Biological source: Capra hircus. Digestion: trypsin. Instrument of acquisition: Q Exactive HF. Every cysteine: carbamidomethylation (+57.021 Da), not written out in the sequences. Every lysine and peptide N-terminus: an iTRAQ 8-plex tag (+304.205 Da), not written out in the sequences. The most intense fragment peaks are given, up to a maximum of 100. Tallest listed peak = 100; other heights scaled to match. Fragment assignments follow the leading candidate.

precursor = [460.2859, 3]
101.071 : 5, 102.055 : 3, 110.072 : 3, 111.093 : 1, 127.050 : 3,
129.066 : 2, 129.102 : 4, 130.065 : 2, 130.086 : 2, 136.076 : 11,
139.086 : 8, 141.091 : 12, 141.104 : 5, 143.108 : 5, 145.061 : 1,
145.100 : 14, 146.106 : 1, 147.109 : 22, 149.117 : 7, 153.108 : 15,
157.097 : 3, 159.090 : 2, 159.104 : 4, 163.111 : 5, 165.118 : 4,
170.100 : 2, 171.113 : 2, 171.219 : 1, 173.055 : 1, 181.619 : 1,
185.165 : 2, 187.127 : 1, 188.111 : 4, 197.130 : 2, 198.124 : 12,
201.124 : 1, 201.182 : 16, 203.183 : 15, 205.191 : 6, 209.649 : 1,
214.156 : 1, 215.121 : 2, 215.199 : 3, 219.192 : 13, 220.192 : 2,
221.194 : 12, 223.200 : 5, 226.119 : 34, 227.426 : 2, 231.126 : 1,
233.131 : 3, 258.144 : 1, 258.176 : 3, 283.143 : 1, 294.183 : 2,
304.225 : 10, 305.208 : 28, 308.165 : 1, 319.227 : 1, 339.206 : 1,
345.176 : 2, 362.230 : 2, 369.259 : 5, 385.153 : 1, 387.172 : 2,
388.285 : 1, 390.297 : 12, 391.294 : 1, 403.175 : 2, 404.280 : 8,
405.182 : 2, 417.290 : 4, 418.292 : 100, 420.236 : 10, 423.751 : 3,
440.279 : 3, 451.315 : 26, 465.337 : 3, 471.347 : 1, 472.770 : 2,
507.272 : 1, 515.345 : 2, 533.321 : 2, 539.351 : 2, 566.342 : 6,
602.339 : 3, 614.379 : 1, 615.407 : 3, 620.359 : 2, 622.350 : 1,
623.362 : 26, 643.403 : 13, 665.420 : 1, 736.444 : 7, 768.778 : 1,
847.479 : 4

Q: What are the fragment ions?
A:
451.315 y1 +K
566.342 y2 +D
623.362 y3 +G
736.444 y4 +I
418.292 b1 +I
515.345 b2 +P
643.403 b3 +Q
847.479 y5-NH3
423.751 y5-H2O++
472.770 y6-NH3++
390.297 a1
615.407 a3
101.071 imm Q
305.208 tag ion

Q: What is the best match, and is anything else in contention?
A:
1) IPQIGDK: 99%